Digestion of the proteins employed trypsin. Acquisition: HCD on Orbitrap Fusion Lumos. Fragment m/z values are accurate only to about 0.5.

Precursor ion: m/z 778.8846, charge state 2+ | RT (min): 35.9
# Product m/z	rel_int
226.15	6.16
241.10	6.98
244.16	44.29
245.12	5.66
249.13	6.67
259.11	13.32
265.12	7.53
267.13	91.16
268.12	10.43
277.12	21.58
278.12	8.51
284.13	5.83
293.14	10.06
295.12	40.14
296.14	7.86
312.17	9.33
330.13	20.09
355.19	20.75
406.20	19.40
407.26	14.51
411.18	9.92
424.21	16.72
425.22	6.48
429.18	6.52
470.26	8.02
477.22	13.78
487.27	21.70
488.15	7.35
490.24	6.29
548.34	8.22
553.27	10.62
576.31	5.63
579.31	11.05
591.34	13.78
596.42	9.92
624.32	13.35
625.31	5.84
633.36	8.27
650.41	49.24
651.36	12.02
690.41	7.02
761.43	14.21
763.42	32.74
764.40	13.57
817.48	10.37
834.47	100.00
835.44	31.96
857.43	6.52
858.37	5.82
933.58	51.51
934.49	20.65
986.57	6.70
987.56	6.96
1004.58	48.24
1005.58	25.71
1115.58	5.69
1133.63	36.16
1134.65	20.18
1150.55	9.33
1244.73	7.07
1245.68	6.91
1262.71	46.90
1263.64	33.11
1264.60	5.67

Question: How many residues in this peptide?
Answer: Number of residues: 13.

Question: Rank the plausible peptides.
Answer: FFEEAVALYNEPK - 0.99

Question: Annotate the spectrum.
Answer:
226.15: y2-H2O
244.16: y2
267.13: a2
277.12: b2-H2O
295.12: b2
355.19: y3-H2O
406.20: b3-H2O
424.21: b3
425.22: b3 iso1
470.26: y4-NH3
487.27: y4
488.15: y4 iso1
553.27: b4
624.32: b5
625.31: b5 iso1
633.36: y5-NH3
650.41: y5
651.36: y5 iso1
763.42: y6
764.40: y6 iso1
817.48: y7-NH3
834.47: y7
835.44: y7 iso1
933.58: y8
934.49: y8 iso1
986.57: y9-H2O
987.56: y9-NH3
1004.58: y9
1005.58: y9 iso1
1115.58: y10-H2O
1133.63: y10
1134.65: y10 iso1
1244.73: y11-H2O
1262.71: y11
1263.64: y11 iso1